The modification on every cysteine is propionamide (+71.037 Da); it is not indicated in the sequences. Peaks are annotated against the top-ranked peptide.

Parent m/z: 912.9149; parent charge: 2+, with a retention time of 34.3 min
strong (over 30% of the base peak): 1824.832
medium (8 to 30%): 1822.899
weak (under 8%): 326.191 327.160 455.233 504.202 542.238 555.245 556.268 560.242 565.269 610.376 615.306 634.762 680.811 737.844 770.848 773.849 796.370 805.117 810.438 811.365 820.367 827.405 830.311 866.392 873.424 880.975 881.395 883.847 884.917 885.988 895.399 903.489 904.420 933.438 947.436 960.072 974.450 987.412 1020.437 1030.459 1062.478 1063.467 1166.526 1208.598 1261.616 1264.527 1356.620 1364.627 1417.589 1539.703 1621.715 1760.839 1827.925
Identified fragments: y8 (866.392), y10 (1166.526), y12 (1364.627), y14²⁺ (820.367), b5 (560.242), b7 (796.370), b11 (1264.527), b14 (1621.715), b14²⁺ (811.365), b5-H2O (542.238), b12-NH3²⁺ (680.811), prec-NH3²⁺ (904.420)
Candidates: {"GQTCVVHYTGM[+15.9949]LEDGK": "90%"}
Mods: oxidation on M11
Calculated mass: 1823.8182 Da
Error: -1.6 ppm
Bonds covered: 8 of 15
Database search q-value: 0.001
Species: Homo sapiens
Measured neutral mass: 1823.815 Da
Residues the ladder does not order: G1-Q2, T3-C4, T9-M11, L12-D14, G15-K16

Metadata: organism=Homo sapiens. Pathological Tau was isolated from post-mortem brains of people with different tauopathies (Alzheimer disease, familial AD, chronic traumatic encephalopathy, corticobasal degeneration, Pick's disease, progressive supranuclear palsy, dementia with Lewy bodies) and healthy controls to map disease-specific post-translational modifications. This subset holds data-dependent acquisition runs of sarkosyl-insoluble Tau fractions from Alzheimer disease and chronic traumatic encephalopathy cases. Experimental condition: material: cerebral cortex; clinical group: chronic traumatic encephalopathy; extract: sarkosyl-insoluble fraction. Protein digestion was performed with trypsin. The peptides were measured on timsTOF Pro.